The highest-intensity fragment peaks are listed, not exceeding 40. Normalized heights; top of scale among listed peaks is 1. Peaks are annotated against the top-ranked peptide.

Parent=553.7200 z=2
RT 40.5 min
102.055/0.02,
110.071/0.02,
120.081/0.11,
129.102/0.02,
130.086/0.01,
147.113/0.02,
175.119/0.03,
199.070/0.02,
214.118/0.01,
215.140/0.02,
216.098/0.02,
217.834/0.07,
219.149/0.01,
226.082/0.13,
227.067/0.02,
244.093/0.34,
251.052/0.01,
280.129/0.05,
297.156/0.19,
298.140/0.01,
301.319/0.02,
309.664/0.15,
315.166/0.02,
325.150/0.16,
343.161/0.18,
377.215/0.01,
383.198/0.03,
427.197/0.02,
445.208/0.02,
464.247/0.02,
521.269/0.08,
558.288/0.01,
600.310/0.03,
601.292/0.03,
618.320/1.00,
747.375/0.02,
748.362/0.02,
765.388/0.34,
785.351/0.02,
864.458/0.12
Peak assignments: 120.081 immonium F, 129.102 y1-H2O, 130.086 y1-NH3, 147.113 y1, 251.052 b2, 785.351 y7
Best hit: M[Oxidation]CASSCDFVK
Confidence: probable, 90%
Next best: none in contention
Mods: oxidation on M1
Mass error: +1.1 ppm
Explained intensity: 6%
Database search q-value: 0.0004
Source protein: Lymphocyte antigen 6H (Ly6h, Q9WUC3)
Protein positions: 71-80
Protein's organism: Mus musculus
Measured neutral mass: 1105.425 Da
Residues whose order the peaks leave open: M1-C2, S4-V9

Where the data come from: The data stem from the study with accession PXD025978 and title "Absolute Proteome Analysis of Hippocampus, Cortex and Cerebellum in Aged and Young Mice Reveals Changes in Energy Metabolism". The specimen is from Mus musculus. Peptides were generated by digestion with trypsin. Tandem mass spectra were obtained on Q Exactive HF by means of HCD fragmentation.